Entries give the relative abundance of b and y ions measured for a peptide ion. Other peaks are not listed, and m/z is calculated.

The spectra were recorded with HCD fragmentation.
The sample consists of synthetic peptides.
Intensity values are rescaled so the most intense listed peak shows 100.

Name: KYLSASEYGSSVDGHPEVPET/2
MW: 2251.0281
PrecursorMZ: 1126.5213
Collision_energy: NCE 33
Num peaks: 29
249.108 2 y2
292.166 14 b2
346.161 100 y3
405.250 21 b3
445.229 14 y4
492.282 10 b4
563.319 16 b5
650.351 7 b6
671.325 32 y6
779.393 15 b7
791.363 27 b15(2+)
808.384 2 y7
839.889 3 b16(2+)
865.405 8 y8
904.410 64 b17(2+)
942.457 11 b8
953.945 45 b18(2+)
999.478 5 b9
1062.474 3 y20(2+)
1066.992 5 b20(2+)
1079.500 3 y10
1086.510 4 b10
1166.532 3 y11
1272.611 4 b12
1310.586 5 y13
1387.638 8 b13
1444.659 4 b14
1473.649 2 y14
1581.718 8 b15

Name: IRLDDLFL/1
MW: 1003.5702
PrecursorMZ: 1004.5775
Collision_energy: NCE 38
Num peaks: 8
270.192 21 b2
279.170 5 y2
383.277 5 b3
498.303 53 b4
613.330 100 b5
726.414 6 b6
873.483 6 b7
891.493 63 y7

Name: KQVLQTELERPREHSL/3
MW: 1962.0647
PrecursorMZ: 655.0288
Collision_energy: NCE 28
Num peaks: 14
132.102 1 y1
219.134 1 y2
257.161 5 b2
356.229 6 b3
447.749 5 y7(2+)
469.313 2 b4
568.812 7 y9(2+)
633.333 6 y10(2+)
683.857 8 y11(2+)
738.389 2 y6
747.887 18 y12(2+)
804.429 47 y13(2+)
853.963 95 y14(2+)
917.992 100 y15(2+)

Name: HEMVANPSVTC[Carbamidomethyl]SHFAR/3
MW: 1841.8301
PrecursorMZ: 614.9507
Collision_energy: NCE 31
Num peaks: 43
175.119 11 y1
246.156 10 y2
265.645 5 y4(2+)
267.109 54 b2
284.631 4 b5(2+)
309.161 5 y5(2+)
341.652 9 b6(2+)
389.177 11 y6(2+)
390.179 7 b7(2+)
393.224 19 y3
398.149 18 b3
433.695 8 b8(2+)
439.701 26 y7(2+)
483.229 1 b9(2+)
489.235 8 y8(2+)
497.218 31 b4
530.283 18 y4
532.751 4 y9(2+)
533.753 5 b10(2+)
568.255 36 b5
581.277 49 y10(2+)
617.315 38 y5
638.299 7 y11(2+)
673.817 5 y12(2+)
682.298 98 b6
723.351 2 y13(2+)
725.814 1 b13(2+)
777.346 46 y6
779.350 4 b7
788.872 3 y14(2+)
799.348 1 b14(2+)
834.867 1 b15(2+)
853.393 1 y15(2+)
866.383 11 b8
878.394 100 y7
965.451 4 b9
977.462 37 y8
1064.494 16 y9
1066.499 3 b10
1161.547 23 y10
1275.590 3 y11
1313.561 1 b12
1346.627 3 y12

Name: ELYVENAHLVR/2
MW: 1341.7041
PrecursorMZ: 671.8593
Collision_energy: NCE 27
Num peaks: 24
175.119 18 y1
243.134 51 b2
274.187 15 y2
355.209 3 y6(2+)
387.271 17 y3
406.197 39 b3
419.730 9 y7(2+)
469.264 25 y8(2+)
505.266 8 b4
524.330 27 y4
550.796 100 y9(2+)
595.367 19 y5
607.338 15 y10(2+)
634.308 3 b5
709.410 44 y6
748.351 1 b6
819.388 3 b7
838.453 82 y7
937.521 51 y8
956.447 5 b8
1069.531 4 b9
1100.585 37 y9
1168.600 5 b10
1213.669 1 y10

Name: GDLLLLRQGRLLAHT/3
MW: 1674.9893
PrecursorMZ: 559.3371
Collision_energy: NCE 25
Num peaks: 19
120.066 41 y1
173.056 5 b2
257.124 18 y2
286.140 23 b3
328.162 5 y3
384.230 1 y7(2+)
399.224 3 b4
441.246 1 y4
448.259 3 y8(2+)
512.308 3 b5
554.330 4 y5
561.841 3 b10(2+)
582.852 6 y10(2+)
639.394 11 y11(2+)
674.925 6 b12(2+)
695.936 11 y12(2+)
710.443 100 b13(2+)
752.478 6 y13(2+)
778.973 49 b14(2+)

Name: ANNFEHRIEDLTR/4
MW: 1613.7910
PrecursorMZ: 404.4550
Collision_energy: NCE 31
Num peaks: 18
175.119 18 y1
186.087 9 b2
276.167 16 y2
347.193 7 y8(3+)
389.251 30 y3
390.207 1 y9(3+)
439.230 10 y10(3+)
451.756 21 y7(2+)
477.244 5 y11(3+)
480.900 11 b12(3+)
515.259 7 y12(3+)
520.286 100 y8(2+)
584.807 58 y9(2+)
633.320 10 y5
658.341 39 y10(2+)
715.363 9 y11(2+)
720.847 28 b12(2+)
746.404 9 y6

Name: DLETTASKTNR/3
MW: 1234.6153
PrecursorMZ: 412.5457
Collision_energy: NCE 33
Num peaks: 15
175.119 37 y1
229.118 18 b2
259.656 4 y4(2+)
289.162 10 y2
303.172 16 y5(2+)
338.690 29 y6(2+)
389.214 43 y7(2+)
390.210 56 y3
439.738 33 y8(2+)
504.259 24 y9(2+)
518.305 36 y4
605.337 100 y5
676.374 72 y6
777.421 47 y7
878.469 6 y8

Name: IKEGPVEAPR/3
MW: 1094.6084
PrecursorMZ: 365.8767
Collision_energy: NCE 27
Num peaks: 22
136.589 5 y2(2+)
172.108 3 y3(2+)
175.119 12 y1
214.629 1 b4(2+)
242.186 3 b2
263.155 11 b5(2+)
272.172 28 y2
312.689 1 b6(2+)
334.690 4 y6(2+)
343.209 47 y3
371.229 1 b3
377.211 1 b7(2+)
428.250 6 b4
472.251 100 y4
491.769 38 y9(2+)
525.303 3 b5
571.320 13 y5
624.372 5 b6
668.373 2 y6
725.394 9 y7
753.414 2 b7
854.437 6 y8

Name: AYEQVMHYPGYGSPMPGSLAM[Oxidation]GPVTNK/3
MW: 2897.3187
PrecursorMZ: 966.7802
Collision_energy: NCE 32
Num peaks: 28
147.113 22 y1
235.108 31 b2
261.156 36 y2
362.203 49 y3
364.150 17 b3
492.209 17 b4
558.325 34 y5
591.277 27 b5
594.308 87 y12(2+)
615.346 100 y6
670.292 9 b11(2+)
708.355 12 y14(2+)
722.318 16 b6
762.381 30 y7
833.419 32 y8
859.377 59 b7
1022.440 99 b8
1033.535 15 y10
1090.556 15 y11
1119.493 6 b9
1176.514 14 b10
1187.609 83 y12
1219.534 8 b23(2+)
1318.649 9 y13
1339.578 16 b11
1415.702 13 y14
1483.631 22 b13
1711.724 6 b15

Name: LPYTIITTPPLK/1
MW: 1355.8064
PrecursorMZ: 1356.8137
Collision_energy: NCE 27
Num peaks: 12
357.250 4 y3
454.302 100 y4
475.255 6 b4
555.350 19 y5
588.339 17 b5
656.398 23 y6
701.423 17 b6
769.482 13 y7
802.471 9 b7
903.519 28 b8
983.614 5 y9
1000.571 6 b9

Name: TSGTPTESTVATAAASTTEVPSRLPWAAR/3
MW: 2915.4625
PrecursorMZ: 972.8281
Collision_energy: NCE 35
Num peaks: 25
175.119 84 y1
189.087 47 b2
246.108 24 b3
246.156 7 y2
317.193 6 y3
347.156 8 b4
527.301 14 y9(2+)
576.835 49 y10(2+)
600.325 40 y5
691.881 8 y12(2+)
713.409 22 y6
785.920 18 y14(2+)
821.439 12 y15(2+)
856.958 30 y16(2+)
892.476 36 y17(2+)
943.000 56 y18(2+)
978.518 100 y19(2+)
1028.053 58 y20(2+)
1053.595 15 y9
1078.577 40 y21(2+)
1122.093 54 y22(2+)
1152.664 8 y10
1186.614 34 y23(2+)
1237.138 24 y24(2+)
1285.664 41 y25(2+)

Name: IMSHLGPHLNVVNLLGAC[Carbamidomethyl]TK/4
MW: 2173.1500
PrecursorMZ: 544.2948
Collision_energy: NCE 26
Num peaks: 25
147.113 1 y1
245.132 1 b2
248.160 3 y2
268.628 2 y5(2+)
325.171 6 y6(2+)
381.713 1 y7(2+)
400.550 1 b11(3+)
408.191 4 y3
433.573 2 b12(3+)
469.223 1 b4
471.587 3 b13(3+)
479.228 5 y4
536.250 100 y5
550.787 9 b10(2+)
582.307 2 b5
600.321 29 b11(2+)
639.328 1 b6
649.334 22 y6
649.856 18 b12(2+)
706.877 91 b13(2+)
762.418 2 y7
763.419 48 b14(2+)
876.461 4 y8
986.524 1 b9
1199.635 1 b11

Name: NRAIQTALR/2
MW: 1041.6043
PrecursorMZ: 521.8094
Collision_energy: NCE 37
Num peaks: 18
175.119 100 y1
271.151 14 b2
288.203 5 y2
292.169 5 b5(2+)
342.188 4 b3
342.693 9 b6(2+)
359.240 10 y3
378.212 2 b7(2+)
455.272 12 b4
460.288 17 y4
464.788 7 y8(2+)
583.331 17 b5
588.346 31 y5
684.379 15 b6
701.430 32 y6
755.416 44 b7
772.468 60 y7
868.500 20 b8